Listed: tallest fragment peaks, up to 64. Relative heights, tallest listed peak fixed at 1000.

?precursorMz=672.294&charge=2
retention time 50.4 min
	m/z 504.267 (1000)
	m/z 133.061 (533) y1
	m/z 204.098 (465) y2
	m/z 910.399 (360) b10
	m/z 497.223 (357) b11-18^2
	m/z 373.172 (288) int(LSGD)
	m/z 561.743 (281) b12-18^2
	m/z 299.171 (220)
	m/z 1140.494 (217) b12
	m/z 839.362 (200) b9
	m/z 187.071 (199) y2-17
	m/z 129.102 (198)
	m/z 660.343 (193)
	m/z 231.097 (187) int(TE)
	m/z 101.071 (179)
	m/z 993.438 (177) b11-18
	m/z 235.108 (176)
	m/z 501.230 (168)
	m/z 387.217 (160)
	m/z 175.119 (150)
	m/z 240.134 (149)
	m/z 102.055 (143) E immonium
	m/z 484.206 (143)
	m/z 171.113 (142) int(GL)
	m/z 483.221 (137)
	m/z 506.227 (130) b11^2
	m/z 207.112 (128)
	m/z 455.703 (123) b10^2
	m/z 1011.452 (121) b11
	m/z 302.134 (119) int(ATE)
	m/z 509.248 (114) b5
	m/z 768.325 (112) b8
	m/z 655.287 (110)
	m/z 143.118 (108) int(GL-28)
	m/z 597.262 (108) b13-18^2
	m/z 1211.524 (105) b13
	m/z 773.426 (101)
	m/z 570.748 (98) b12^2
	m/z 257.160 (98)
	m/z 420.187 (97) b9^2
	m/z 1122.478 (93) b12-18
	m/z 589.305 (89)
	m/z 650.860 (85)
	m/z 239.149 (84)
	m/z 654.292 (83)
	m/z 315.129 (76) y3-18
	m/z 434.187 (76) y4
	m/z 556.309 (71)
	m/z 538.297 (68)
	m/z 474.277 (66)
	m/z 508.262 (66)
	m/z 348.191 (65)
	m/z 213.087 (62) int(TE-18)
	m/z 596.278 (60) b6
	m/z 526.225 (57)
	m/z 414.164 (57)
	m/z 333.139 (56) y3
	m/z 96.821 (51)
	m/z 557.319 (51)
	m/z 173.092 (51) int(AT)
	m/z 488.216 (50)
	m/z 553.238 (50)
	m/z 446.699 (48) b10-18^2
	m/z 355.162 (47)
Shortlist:
1) SNHGLSGDAATEAN (near certain, 99%)
PTMs: none
Monoisotopic mass: 1342.5749 Da
Matched intensity: 55%
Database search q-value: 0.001
Peptide ends: one end was not made by the enzyme
Order taken from the database: S1-L5, G7-D8

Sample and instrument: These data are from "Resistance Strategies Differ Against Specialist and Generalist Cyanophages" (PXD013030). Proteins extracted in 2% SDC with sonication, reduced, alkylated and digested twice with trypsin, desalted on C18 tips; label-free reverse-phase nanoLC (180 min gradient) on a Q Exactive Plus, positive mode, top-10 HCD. Experimental condition: organism: Synechococcus; treatment: uninfected. Protein cleavage by trypsin. Precursors were fragmented using HCD.